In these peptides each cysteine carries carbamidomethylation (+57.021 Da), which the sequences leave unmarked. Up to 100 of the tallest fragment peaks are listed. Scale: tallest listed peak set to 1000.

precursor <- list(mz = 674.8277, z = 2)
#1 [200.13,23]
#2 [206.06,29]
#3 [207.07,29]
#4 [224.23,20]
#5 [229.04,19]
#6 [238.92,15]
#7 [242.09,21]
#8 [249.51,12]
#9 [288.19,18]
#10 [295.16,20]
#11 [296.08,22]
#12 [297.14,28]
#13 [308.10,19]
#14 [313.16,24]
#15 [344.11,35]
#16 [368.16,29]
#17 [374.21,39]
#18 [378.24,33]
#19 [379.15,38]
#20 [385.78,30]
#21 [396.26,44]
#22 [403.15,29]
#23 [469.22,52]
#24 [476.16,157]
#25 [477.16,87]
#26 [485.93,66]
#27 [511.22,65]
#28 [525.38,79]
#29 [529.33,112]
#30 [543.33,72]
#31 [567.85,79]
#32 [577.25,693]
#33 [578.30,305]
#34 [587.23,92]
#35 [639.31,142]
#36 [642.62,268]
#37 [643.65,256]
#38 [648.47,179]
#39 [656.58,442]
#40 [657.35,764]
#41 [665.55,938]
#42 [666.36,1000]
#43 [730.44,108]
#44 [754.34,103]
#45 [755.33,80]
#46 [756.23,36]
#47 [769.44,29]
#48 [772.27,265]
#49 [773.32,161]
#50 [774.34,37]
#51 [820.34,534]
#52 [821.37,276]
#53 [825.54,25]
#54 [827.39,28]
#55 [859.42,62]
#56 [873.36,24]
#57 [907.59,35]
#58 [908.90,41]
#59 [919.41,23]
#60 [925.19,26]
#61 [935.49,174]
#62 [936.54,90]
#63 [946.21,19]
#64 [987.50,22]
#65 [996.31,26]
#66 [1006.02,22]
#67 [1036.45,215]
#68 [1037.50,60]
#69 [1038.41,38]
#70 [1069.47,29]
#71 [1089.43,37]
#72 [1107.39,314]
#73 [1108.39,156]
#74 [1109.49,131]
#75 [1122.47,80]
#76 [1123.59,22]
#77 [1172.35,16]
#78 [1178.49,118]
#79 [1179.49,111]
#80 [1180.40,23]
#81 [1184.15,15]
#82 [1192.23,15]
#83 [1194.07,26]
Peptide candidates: {"[+42.0106]-KAATDGADTPFGR": "probable"}
Theoretical neutral mass: 1347.6419 Da
Share of listed intensity explained: 59%
Bonds covered: 9 of 12
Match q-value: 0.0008
Protein match: RelA-associated inhibitor (PPP1R13L, Q8WUF5)
Protein's organism: Homo sapiens
Neutral mass: 1347.641 Da
Stretches of unproven order: G6-A7, F11-R13
Peak assignments:
224.23,b2-H2O
242.09,b2
295.16,b3-H2O
296.08,b3-NH3
313.16,b3
379.15,y3
396.26,b4-H2O
476.16,y4
511.22,b5-H2O
529.33,b5
577.25,y5
578.30,y5 iso1
639.31,b7-H2O
657.35,b7
665.55,precursor-H2O++
754.34,b8-H2O
772.27,b8
773.32,b8 iso1
820.34,y8
821.37,y8 iso1
873.36,b9
935.49,y9
936.54,y9 iso1
1036.45,y10
1037.50,y10 iso1
1107.39,y11
1108.39,y11 iso1
1178.49,y12
1179.49,y12 iso1

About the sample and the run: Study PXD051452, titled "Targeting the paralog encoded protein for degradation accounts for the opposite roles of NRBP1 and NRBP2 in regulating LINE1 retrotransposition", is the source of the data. The sample material stems from Homo sapiens. Sample details: strain: MCF-7; material: cells; extract: immunoprecipitate, in-gel trypsin digest. Proteolytic enzyme: trypsin. Fragments were measured at unit resolution, so match them within 0.5 m/z.